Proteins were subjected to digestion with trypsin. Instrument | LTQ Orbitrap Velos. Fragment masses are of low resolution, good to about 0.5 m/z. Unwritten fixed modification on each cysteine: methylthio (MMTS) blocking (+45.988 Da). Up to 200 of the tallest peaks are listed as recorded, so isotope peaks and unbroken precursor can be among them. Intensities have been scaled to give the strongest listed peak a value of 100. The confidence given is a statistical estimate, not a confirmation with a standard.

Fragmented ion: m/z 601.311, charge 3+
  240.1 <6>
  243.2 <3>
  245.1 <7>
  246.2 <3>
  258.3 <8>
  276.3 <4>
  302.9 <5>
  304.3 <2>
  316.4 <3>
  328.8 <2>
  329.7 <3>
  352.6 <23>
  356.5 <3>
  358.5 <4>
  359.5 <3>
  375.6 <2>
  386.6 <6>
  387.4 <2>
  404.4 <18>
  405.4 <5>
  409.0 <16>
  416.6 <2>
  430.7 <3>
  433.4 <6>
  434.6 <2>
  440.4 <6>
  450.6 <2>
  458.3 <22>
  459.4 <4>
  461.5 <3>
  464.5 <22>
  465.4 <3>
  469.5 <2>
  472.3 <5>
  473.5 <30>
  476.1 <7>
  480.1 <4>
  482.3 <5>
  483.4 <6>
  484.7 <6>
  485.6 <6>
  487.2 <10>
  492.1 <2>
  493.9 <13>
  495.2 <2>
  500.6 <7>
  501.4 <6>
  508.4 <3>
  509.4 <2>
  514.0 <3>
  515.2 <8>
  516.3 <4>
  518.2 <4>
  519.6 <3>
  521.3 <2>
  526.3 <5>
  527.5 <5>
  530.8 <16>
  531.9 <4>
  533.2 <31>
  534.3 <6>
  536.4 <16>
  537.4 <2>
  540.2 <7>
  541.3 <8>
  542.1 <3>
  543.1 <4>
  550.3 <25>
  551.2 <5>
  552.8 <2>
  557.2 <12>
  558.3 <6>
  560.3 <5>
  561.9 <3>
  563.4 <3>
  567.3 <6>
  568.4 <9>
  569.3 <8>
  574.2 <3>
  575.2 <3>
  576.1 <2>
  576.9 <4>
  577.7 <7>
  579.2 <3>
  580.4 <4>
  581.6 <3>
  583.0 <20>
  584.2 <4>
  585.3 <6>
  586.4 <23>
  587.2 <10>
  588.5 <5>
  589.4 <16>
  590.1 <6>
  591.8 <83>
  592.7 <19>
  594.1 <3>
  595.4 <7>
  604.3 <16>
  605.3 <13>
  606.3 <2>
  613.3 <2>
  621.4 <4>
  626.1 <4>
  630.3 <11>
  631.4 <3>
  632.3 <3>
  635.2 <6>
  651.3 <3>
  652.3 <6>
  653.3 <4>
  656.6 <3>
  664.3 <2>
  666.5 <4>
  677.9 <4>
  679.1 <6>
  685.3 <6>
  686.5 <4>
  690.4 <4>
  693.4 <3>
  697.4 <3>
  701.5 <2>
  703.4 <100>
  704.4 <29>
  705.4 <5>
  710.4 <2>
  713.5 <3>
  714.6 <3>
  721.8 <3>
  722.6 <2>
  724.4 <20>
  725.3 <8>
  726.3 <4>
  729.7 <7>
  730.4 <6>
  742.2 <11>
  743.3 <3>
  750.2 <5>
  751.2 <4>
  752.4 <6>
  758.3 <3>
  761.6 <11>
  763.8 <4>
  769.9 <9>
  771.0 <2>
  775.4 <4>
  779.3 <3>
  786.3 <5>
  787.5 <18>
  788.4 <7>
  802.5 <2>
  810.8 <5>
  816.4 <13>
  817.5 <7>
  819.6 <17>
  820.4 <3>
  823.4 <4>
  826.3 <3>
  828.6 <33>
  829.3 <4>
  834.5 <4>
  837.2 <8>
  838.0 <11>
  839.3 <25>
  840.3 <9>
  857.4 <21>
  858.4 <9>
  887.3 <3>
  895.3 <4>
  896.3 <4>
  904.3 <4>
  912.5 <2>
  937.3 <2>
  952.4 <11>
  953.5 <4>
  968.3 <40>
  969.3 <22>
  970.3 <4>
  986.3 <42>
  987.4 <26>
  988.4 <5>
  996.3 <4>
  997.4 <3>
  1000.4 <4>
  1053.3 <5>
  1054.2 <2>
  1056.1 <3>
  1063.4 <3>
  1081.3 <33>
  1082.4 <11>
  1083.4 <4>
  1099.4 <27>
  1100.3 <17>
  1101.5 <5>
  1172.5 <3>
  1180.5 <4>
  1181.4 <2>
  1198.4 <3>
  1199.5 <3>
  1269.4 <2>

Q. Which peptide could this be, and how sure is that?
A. EVDRLEDELVAEKEK
Assignment confidence: 99%

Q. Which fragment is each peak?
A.
703.4 → y6
986.3 → b8
828.6 → b14++
533.2 → y4
473.5 → y8++
704.4 → y6 isotope
1099.4 → b9
987.4 → b8 isotope
550.3 → b9++
839.3 → b7-H2O
586.4 → y10-H2O++ or y5-H2O
857.4 → b7
724.4 → b6-H2O
787.5 → y13++
404.4 → y3
819.6 → b14-H2O++
1100.3 → b9 isotope
604.3 → y5
530.8 → y9++
409.0 → y7++
816.4 → y7
493.9 → b8++
742.2 → b6
487.2 → y12+++
858.4 → b7 isotope
840.3 → b7-H2O isotope
837.2 → y14++
541.3 → b9-H2O++
515.2 → y4-H2O
817.5 → y7 isotope
534.3 → y4 isotope
405.4 → y3 isotope
743.3 → b6 isotope
613.3 → b5

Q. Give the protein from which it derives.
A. Tropomyosin (BEMITA_LOCUS3840, A0A9P0C8M7), residues 359 to 373.